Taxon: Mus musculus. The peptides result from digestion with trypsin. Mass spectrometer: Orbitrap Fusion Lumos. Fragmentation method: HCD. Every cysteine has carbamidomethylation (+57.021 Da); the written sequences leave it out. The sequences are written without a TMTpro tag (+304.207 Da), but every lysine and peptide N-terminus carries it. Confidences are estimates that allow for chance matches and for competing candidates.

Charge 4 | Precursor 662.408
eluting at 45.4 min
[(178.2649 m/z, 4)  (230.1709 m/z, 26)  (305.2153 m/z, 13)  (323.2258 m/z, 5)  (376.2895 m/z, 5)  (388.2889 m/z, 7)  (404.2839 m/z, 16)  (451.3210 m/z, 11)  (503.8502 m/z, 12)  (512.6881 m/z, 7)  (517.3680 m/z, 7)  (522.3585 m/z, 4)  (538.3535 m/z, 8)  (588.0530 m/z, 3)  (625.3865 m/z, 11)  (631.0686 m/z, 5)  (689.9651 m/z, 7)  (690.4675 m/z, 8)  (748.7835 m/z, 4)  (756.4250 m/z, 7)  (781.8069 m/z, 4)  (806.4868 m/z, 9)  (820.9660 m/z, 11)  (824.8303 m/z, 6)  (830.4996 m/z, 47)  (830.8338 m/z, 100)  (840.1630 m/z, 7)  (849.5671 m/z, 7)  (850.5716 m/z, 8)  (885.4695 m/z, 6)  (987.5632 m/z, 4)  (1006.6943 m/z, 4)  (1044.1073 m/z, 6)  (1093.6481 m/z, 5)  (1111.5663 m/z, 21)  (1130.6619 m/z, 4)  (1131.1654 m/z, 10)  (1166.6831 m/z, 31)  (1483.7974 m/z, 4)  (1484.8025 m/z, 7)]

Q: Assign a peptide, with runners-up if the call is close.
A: VLGKPKPEEMSSK
Confidence in the match: 99%
Other candidates: none

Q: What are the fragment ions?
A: 1111.5663 -> y7 | 404.2839 -> b1 | 305.2153 -> intact tag | 503.8502 -> b4²⁺ | 451.3210 -> y1 | 820.9660 -> y9²⁺ | 625.3865 -> y3 | 538.3535 -> y2 | 756.4250 -> y4 | 512.6881 -> b6³⁺ | 517.3680 -> b2 | 885.4695 -> y5 | 376.2895 -> a1 | 631.0686 -> b9³⁺ | 1006.6943 -> b4 | 588.0530 -> b8³⁺

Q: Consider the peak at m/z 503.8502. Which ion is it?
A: Peak m/z 503.8502 -> b4²⁺: the first 4 residues (VLGK), charge 2+.

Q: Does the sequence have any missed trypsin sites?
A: It has none.

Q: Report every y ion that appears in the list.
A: y1, y2, y3, y4, y5, y7 and y9.

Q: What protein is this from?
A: Myosin light chain 4 (Myl4, P09541), residues 93 to 105.